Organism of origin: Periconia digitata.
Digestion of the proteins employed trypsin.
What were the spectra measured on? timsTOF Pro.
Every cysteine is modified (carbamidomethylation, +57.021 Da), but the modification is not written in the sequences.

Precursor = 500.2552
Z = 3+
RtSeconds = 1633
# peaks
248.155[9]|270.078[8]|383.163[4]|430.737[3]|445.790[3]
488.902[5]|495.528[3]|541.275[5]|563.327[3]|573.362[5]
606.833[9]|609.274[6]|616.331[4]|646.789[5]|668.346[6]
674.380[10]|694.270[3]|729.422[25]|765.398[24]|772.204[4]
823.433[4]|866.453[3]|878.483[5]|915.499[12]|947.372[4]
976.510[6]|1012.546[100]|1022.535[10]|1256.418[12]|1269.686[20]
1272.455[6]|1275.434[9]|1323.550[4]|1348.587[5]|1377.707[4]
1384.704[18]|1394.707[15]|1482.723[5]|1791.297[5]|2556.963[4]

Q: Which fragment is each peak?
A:
248.16: y2
616.33: y5
729.42: y6
915.50: y7
1012.55: y8
563.33: y9^2+
606.83: y10^2+
1269.69: y11
1384.70: y12
765.40: internal PWLRPD

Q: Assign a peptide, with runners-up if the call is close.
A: {"NDGSLPWLRPDTK": 0.99}

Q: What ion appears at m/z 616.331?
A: m/z 616.331 is identified as y5, representing the last 5 residues (RPDTK), charge 1+.

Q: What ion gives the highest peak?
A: m/z 1012.546 is due to y8, that is, the last 8 residues (PWLRPDTK), charge 1+.

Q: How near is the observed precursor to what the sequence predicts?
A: Computed m/z 500.2598, giving -9.2 ppm error.

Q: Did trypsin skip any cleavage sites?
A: None present.